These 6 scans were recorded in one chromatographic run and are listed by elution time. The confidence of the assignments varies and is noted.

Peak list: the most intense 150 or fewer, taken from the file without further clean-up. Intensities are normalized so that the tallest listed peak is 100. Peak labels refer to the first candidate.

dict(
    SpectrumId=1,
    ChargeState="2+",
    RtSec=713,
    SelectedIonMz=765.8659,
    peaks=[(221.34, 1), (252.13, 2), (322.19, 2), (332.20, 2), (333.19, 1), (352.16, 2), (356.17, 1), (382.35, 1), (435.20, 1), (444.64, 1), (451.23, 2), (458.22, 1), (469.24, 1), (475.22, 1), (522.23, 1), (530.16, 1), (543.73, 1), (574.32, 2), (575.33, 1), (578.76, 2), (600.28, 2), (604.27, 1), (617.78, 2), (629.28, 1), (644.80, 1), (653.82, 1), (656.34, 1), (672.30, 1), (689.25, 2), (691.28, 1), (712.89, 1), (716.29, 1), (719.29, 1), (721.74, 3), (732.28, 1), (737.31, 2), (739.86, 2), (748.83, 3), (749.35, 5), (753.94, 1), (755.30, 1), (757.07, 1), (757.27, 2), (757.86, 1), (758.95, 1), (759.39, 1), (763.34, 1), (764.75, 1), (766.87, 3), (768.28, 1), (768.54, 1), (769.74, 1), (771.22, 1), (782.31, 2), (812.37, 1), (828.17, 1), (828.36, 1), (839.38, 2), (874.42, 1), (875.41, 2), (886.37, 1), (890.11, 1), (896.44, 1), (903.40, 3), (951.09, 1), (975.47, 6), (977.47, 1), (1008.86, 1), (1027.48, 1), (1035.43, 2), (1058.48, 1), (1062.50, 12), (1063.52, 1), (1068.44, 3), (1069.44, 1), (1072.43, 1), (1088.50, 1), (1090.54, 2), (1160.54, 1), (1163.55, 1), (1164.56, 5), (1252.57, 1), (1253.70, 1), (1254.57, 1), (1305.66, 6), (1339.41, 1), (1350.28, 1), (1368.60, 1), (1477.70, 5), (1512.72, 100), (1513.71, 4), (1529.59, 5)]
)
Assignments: 451.23 -> b(5)-H2O; 469.24 -> b(5); 574.32 -> y(5); 617.78 -> y(12)^2; 644.80 -> y(13)-NH3^2; 759.39 -> y(7); 874.42 -> y(8); 975.47 -> y(9); 1062.50 -> y(10); 1068.44 -> b(11)-H2O; 1069.44 -> b(11)-H2O+i; 1163.55 -> y(11); 1252.57 -> b(13)-H2O
Proposed sequence: QPAATSTDANELANK
Certainty: 0.90
Alternatives: none found
Precursor mass error: -9.7 ppm | From protein: Macro domain-containing protein (PDIGIT_LOCUS190, A0A9W4U0H0) | Location: 250-264 | Precursor neutral mass: 1529.717 Da

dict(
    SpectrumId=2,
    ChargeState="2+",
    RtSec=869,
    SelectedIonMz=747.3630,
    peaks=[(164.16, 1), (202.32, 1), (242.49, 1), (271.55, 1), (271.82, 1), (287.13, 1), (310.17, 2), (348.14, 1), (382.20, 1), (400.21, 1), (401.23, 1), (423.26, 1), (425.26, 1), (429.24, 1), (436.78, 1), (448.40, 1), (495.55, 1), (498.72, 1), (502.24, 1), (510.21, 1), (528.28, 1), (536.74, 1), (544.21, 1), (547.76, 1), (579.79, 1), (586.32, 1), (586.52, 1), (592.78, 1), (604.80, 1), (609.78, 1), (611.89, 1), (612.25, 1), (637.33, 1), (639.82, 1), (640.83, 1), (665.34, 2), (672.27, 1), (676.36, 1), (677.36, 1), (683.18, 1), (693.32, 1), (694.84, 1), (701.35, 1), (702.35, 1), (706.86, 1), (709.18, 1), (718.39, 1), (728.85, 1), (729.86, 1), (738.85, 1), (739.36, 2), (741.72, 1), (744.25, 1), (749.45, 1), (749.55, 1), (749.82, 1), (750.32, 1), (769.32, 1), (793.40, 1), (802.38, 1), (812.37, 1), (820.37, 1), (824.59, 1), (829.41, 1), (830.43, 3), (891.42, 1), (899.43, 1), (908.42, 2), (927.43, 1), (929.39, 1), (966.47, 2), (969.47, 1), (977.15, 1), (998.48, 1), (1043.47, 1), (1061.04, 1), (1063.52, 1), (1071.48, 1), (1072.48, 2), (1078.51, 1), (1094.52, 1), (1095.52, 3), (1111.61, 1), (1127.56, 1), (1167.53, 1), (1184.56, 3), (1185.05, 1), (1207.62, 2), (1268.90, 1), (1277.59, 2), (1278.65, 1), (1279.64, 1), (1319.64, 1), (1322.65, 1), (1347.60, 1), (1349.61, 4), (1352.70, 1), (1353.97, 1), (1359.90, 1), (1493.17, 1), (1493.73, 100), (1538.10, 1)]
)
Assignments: 287.13 -> b(4); 382.20 -> b(5)-H2O; 423.26 -> y(3); 528.28 -> b(6); 547.76 -> y(8)^2; 586.32 -> y(4); 592.78 -> b(11)^2; 639.82 -> y(10)^2; 665.34 -> b(7); 701.35 -> y(5); 702.35 -> y(5)+i; 738.85 -> prec-NH3^2; 793.40 -> b(8); 812.37 -> y(6)-NH3; 829.41 -> y(6); 908.42 -> b(9); 966.47 -> y(7); 1071.48 -> b(10); 1094.52 -> y(8); 1167.53 -> b(11)-NH3; 1184.56 -> b(11); 1207.62 -> y(9); 1278.65 -> y(10); 1279.64 -> y(10)+i; 1493.73 -> prec
Proposed sequence: GSAALQHQDYLYK
Certainty: 0.90
Alternatives: none found
Precursor mass error: -13.1 ppm | From protein: Zn(2)-C6 fungal-type domain-containing protein (PDIGIT_LOCUS8035, A0A9W4UFC4) | Location: 674-686 | Precursor neutral mass: 1492.711 Da

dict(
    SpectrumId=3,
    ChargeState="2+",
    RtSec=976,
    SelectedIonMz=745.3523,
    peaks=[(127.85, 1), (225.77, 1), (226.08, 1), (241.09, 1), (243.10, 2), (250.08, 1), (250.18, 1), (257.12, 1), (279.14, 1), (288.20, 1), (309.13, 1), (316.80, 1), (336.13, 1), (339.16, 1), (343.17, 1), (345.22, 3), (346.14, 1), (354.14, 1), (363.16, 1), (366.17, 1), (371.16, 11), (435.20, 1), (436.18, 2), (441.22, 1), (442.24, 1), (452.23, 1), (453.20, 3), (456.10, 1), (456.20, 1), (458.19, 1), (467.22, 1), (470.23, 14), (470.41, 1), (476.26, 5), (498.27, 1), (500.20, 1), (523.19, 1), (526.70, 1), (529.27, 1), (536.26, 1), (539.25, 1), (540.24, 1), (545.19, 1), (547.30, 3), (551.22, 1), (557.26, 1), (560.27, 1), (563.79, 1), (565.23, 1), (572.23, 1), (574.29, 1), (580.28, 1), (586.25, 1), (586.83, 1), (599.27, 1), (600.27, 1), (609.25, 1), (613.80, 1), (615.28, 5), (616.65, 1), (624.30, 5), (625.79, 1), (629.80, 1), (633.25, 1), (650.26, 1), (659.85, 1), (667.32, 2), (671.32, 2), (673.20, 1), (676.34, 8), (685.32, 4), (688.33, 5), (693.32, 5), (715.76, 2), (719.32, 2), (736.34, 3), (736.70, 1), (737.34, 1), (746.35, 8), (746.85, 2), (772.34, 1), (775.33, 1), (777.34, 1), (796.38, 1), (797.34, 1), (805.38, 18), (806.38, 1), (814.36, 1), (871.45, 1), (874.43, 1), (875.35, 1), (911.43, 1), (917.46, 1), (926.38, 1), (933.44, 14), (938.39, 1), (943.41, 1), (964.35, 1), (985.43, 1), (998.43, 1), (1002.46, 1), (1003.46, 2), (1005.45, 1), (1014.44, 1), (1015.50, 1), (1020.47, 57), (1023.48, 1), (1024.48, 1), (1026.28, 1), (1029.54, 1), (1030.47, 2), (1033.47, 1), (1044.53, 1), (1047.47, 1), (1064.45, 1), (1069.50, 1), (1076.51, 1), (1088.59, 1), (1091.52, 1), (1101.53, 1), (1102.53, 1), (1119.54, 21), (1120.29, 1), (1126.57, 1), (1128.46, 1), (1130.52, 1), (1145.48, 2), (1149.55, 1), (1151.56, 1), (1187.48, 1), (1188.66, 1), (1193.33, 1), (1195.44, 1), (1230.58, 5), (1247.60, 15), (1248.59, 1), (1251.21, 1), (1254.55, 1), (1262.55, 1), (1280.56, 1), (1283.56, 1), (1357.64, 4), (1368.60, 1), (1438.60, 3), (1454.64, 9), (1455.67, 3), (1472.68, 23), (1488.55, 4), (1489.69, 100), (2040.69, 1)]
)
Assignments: 226.08 -> b(2)-NH3; 243.10 -> b(2); 257.12 -> int QQ; 288.20 -> y(2); 343.17 -> a(3); 345.22 -> y(3); 354.14 -> b(3)-NH3; 371.16 -> b(3); 442.24 -> a(4); 453.20 -> b(4)-NH3; 467.22 -> y(8)^2; 470.23 -> b(4); 476.26 -> y(4); 539.25 -> b(5)-H2O; 540.24 -> b(5)-NH3; 547.30 -> y(5); 557.26 -> b(5); 560.27 -> y(10)^2; 624.30 -> y(11)^2; 667.32 -> b(6)-H2O; 676.34 -> y(6); 685.32 -> b(6); 688.33 -> y(12)^2; 736.34 -> prec-H2O^2; 797.34 -> b(7)-NH3; 805.38 -> y(7); 806.38 -> y(7)+i; 814.36 -> b(7); 926.38 -> b(8)-NH3; 933.44 -> y(8); 943.41 -> b(8); 1002.46 -> y(9)-H2O; 1003.46 -> y(9)-NH3; 1014.44 -> b(9); 1020.47 -> y(9); 1101.53 -> y(10)-H2O; 1102.53 -> y(10)-H2O+i; 1119.54 -> y(10); 1128.46 -> b(10)-NH3; 1145.48 -> b(10); 1230.58 -> y(11)-NH3; 1247.60 -> y(11); 1357.64 -> y(12)-H2O; 1489.69 -> prec
Proposed sequence: NQQVSQEEAMGLR
Certainty: 0.99
Alternatives: none found
Precursor mass error: -6.1 ppm | From protein: Cytochrome c oxidase assembly protein COX16, mitochondrial (PDIGIT_LOCUS13733, A0A9W4UPI7) | Location: 63-75 | Precursor neutral mass: 1488.690 Da

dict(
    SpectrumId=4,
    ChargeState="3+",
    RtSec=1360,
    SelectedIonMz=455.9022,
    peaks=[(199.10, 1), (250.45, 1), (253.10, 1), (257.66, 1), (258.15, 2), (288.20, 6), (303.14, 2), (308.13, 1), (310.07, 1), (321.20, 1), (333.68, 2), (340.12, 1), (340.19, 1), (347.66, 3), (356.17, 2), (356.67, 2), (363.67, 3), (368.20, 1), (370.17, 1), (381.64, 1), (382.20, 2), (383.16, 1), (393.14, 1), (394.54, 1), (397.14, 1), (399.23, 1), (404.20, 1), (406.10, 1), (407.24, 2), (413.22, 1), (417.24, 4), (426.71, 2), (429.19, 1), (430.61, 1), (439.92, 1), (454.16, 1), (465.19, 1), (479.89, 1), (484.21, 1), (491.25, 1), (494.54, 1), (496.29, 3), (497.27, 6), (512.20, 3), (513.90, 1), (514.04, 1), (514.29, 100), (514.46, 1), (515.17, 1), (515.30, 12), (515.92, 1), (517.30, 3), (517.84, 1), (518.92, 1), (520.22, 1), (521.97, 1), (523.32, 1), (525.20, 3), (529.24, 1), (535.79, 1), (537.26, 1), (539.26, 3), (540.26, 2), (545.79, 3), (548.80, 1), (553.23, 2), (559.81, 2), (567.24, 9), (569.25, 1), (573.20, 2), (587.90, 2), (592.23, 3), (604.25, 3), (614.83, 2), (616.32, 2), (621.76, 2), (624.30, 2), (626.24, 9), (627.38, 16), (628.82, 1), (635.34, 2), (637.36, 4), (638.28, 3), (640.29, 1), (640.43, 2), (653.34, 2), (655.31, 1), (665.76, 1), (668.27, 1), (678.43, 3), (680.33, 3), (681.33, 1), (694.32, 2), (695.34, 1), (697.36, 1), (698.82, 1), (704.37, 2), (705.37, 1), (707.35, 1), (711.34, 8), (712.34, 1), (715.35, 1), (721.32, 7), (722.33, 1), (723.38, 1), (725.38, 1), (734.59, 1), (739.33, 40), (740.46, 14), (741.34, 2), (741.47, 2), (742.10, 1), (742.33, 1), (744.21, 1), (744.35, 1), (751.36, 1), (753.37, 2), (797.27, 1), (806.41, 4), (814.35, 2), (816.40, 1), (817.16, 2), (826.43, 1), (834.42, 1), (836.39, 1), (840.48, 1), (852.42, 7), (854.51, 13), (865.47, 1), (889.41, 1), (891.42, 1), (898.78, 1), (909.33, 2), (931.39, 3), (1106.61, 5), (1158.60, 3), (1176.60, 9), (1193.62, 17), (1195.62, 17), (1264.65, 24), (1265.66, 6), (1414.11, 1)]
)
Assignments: 257.66 -> y(4)^2; 288.20 -> y(2); 370.17 -> b(7)^2; 399.23 -> y(3)-H2O; 417.24 -> y(3); 426.71 -> b(8)^2; 496.29 -> y(8)^2; 497.27 -> y(4)-NH3; 512.20 -> b(5); 514.29 -> y(4); 515.30 -> y(4)+i; 626.24 -> b(6); 627.38 -> y(5); 711.34 -> a(7); 712.34 -> a(7)+i; 721.32 -> b(7)-H2O; 722.33 -> b(7)-H2O+i; 739.33 -> b(7); 740.46 -> y(6); 741.47 -> y(6)+i; 834.42 -> b(8)-H2O; 852.42 -> b(8); 854.51 -> y(7); 1106.61 -> y(9); 1176.60 -> y(10)-NH3; 1193.62 -> y(10); 1264.65 -> y(11); 1265.66 -> y(11)+i
Proposed sequence: TASDHNLLPEIR
Certainty: 0.99
Alternatives: none found
Precursor mass error: -14.7 ppm | From protein: calcium/calmodulin-dependent protein kinase (PDIGIT_LOCUS2111, A0A9W4U7H5) | Location: 281-292 | Precursor neutral mass: 1364.685 Da

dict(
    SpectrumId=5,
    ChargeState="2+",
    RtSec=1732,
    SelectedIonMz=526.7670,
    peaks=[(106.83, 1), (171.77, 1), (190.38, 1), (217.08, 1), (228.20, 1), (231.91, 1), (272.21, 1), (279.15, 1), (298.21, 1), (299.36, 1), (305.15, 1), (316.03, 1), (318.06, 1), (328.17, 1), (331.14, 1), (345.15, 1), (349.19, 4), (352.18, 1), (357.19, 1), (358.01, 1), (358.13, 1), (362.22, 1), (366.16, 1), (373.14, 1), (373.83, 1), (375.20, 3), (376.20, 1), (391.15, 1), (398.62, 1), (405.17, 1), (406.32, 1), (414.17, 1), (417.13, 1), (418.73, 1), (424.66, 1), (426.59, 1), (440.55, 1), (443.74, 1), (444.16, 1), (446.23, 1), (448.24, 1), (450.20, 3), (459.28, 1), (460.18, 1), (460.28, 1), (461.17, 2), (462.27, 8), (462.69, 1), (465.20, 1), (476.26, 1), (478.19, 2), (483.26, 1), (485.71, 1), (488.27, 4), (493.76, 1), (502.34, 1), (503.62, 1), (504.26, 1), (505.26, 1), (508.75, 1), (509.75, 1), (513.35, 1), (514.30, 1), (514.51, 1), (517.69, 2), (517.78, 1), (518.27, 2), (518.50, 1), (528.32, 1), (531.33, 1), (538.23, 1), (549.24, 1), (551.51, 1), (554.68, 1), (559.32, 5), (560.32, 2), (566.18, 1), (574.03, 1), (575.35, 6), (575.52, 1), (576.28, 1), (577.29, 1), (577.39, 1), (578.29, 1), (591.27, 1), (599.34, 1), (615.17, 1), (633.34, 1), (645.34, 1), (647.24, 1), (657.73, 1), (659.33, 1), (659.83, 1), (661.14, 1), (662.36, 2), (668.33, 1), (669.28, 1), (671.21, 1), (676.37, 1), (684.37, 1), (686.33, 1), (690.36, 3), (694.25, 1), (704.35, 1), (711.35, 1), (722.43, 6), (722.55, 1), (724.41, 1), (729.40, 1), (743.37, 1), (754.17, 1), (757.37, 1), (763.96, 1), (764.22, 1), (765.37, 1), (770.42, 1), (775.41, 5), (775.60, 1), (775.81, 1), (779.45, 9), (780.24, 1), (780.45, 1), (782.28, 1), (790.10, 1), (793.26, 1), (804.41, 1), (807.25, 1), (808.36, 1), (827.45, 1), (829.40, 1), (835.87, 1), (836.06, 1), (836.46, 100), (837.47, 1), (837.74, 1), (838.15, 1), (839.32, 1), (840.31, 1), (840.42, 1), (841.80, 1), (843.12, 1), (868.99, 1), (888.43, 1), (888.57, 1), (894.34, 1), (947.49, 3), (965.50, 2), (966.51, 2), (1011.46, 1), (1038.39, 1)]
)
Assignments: 217.08 -> b(2); 298.21 -> int IIA; 349.19 -> y(3); 375.20 -> int GGFI; 376.20 -> int GGFI+i; 418.73 -> y(8)^2; 450.20 -> a(5); 460.18 -> b(5)-H2O; 462.27 -> y(4); 478.19 -> b(5); 483.26 -> y(9)^2; 518.27 -> prec-NH3^2; 575.35 -> y(5); 591.27 -> b(6); 686.33 -> b(7)-H2O; 704.35 -> b(7); 722.43 -> y(6); 757.37 -> b(8)-H2O; 779.45 -> y(7); 780.45 -> y(7)+i; 836.46 -> y(8); 837.47 -> y(8)+i; 888.43 -> b(9)-H2O; 947.49 -> y(9)-H2O; 965.50 -> y(9); 966.51 -> y(9)+i
Proposed sequence: SEGGFIIAMK
Certainty: 0.99
Alternatives: none found
Precursor mass error: -16.9 ppm | From protein: Isocitrate dehydrogenase [NADP] (PDIGIT_LOCUS15394, A0A9W4UUP3) | Location: 347-356 | Precursor neutral mass: 1051.519 Da

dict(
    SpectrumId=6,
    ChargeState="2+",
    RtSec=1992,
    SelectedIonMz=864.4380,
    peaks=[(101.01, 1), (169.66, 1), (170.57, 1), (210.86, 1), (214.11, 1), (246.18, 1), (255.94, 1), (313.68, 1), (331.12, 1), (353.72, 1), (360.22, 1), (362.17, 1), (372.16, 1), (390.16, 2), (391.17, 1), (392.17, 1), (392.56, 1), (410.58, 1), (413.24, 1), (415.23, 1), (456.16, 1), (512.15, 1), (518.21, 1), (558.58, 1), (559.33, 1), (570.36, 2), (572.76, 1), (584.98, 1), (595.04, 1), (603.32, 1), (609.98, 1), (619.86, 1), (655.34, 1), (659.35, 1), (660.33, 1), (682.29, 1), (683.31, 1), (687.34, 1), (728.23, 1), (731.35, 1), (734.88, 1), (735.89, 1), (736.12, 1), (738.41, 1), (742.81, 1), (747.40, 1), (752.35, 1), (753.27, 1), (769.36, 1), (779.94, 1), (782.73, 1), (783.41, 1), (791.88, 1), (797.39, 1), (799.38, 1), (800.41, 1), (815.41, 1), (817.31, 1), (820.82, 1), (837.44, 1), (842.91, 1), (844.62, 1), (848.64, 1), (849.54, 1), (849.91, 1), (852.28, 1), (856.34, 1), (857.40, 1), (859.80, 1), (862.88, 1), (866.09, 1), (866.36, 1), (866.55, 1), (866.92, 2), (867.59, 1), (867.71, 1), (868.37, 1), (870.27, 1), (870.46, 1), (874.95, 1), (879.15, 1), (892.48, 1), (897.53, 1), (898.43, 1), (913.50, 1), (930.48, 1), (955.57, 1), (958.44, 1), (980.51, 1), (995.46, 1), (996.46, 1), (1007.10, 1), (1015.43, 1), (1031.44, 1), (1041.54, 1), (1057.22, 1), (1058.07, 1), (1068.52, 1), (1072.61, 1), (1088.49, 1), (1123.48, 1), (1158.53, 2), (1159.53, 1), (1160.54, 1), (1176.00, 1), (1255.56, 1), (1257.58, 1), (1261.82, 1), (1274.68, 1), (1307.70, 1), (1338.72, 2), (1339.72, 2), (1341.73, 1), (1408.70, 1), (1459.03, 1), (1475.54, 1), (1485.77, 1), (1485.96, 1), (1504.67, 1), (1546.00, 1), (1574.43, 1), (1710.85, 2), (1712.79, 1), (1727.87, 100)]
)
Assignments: 246.18 -> y(2); 360.22 -> y(3); 362.17 -> a(3); 390.16 -> b(3); 391.17 -> b(3)+i; 570.36 -> y(5); 687.34 -> b(6); 797.39 -> b(7)-H2O; 800.41 -> y(7); 913.50 -> y(8); 1041.54 -> y(9); 1158.53 -> b(10); 1159.53 -> b(10)+i; 1160.54 -> b(10)+2i; 1255.56 -> b(11); 1338.72 -> y(12); 1339.72 -> y(12)+i; 1727.87 -> prec
Proposed sequence: YPEPSLQLDDPINVK
Certainty: 0.60
Alternatives: none found
Precursor neutral mass: 1726.861 Da

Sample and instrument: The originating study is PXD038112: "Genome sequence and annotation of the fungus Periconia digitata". The sample comes from Periconia digitata. Sample conditions: strain: Y3 (CNCM I-4278); material: mycelium. Digestion of the proteins employed trypsin. MS/MS acquired on timsTOF Pro.